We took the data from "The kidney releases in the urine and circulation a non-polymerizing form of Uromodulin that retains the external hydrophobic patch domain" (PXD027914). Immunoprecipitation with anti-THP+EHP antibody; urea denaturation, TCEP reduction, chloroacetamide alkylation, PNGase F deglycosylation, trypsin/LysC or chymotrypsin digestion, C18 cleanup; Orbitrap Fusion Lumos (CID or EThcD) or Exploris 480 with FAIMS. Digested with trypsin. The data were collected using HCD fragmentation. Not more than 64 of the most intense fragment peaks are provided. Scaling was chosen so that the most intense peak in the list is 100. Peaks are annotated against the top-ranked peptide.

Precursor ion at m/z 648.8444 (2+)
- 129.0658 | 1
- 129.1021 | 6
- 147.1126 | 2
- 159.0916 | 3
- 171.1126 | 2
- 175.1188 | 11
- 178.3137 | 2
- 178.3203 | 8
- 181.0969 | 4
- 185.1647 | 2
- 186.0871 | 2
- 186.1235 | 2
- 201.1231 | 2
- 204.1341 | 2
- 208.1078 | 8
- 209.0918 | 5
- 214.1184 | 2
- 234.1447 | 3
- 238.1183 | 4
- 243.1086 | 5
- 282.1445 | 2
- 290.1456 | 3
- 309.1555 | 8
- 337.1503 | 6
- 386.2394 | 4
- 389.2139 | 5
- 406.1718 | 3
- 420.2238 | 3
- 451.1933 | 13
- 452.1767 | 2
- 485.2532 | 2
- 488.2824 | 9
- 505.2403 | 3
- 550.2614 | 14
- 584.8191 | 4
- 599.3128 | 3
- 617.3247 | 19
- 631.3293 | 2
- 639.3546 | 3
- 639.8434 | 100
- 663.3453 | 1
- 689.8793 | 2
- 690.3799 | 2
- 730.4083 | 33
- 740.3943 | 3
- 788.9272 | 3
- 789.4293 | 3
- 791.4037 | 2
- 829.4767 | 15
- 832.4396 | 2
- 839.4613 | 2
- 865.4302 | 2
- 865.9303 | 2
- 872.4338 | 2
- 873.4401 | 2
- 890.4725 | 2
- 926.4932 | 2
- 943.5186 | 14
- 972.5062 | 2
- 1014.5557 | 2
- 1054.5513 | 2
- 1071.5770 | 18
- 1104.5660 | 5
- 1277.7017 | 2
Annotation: {"y1": 175.1188, "y2": 290.1456, "y3": 389.2139, "y4": 488.2824, "y5": 617.3247, "y6": 730.4083, "y7": 829.4767, "y8": 943.5186, "y9": 1014.5557, "y10": 1071.5770, "y11^2": 584.8191, "y5-H2O": 599.3128, "y8-NH3": 926.4932, "y10-NH3": 1054.5513, "b2-H2O": 208.1078, "b2-NH3": 209.0918, "b4-NH3": 337.1503, "b5-NH3": 451.1933, "b6-NH3": 550.2614, "b7-NH3": 663.3453, "b8-H2O": 791.4037, "b9-H2O": 890.4725, "b11-H2O": 1104.5660, "precursor-H2O^2": 639.8434, "internal-GA": 129.0658, "internal-AN": 186.0871, "internal-NV-CO": 186.1235, "internal-NV": 214.1184, "internal-GAN": 243.1086}
Likeliest peptide: QPGANVIEVVDR
Confidence in the match: 90%
Next best: none
Calculated monoisotopic mass: 1295.6834 Da
Error: -7.0 ppm
Explained intensity: 76%
Cleavages seen: 11 of 11
Neutral mass: 1295.674 Da